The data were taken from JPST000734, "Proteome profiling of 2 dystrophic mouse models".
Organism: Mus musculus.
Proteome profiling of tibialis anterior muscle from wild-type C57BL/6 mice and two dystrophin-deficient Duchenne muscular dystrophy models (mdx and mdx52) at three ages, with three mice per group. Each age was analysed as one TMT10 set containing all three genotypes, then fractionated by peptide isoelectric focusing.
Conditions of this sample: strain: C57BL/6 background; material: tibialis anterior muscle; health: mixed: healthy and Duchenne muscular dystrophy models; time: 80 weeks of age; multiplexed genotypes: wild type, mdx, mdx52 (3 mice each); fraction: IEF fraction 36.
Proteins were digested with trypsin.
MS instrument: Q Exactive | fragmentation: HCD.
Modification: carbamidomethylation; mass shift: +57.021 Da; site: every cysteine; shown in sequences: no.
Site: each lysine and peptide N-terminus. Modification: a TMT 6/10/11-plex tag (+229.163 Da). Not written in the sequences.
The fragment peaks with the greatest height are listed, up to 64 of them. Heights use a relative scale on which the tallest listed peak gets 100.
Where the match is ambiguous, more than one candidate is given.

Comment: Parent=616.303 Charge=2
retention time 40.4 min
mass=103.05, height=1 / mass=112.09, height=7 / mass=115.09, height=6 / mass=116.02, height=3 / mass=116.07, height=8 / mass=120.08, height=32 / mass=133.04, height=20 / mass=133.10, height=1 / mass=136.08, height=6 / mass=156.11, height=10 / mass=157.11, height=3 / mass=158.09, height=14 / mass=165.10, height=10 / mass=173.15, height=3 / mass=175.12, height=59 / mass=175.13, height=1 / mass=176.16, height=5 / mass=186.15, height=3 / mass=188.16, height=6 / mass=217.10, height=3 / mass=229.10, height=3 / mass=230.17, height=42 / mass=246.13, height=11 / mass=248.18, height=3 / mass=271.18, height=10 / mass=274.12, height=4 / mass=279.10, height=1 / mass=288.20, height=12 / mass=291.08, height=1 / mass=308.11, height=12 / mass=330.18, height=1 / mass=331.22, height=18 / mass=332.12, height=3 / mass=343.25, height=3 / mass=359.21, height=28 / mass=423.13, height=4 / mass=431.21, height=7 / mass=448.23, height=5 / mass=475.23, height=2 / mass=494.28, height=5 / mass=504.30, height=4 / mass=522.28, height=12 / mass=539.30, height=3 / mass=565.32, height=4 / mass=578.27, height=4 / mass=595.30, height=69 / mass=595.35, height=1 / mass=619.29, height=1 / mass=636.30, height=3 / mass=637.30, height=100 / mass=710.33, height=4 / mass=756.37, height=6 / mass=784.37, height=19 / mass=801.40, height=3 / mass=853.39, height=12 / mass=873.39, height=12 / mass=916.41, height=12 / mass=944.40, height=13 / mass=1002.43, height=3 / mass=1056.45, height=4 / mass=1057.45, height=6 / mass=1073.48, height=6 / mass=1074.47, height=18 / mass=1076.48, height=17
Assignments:
y1 175.12
y2 288.20
y3 448.23
y4 595.30
y5 710.33
y6 873.39
b1 359.21
b2 522.28
b3 637.30
b4 784.37
b5 944.40
y1-H2O 157.11
y1-NH3 158.09
y2-NH3 271.18
y3-NH3 431.21
y4-NH3 578.27
b3-H2O 619.29
a1 331.22
a2 494.28
a4 756.37
a5 916.41
int CI-CO 246.13
int CI 274.12
int YD 279.10
int FC 308.11
int DFC 423.13
Imm-R-NH3 112.09
Imm-F 120.08
Imm-C(cam) 133.04
Imm-Y 136.08
whole tag 230.17
Potential peptides:
1. EYDFCIR, 0.99
Chemical formula: C52[13C]4H83N12[15N]O16S
Monoisotopic mass: 1230.5906 Da
Cleavages seen: 6 of 6
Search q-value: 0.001
Protein: Myomesin-3 (Myom3, A2ABU4)
Taxon: Mus musculus
Neutral mass: 1230.591 Da
Residues whose order the peaks leave open: none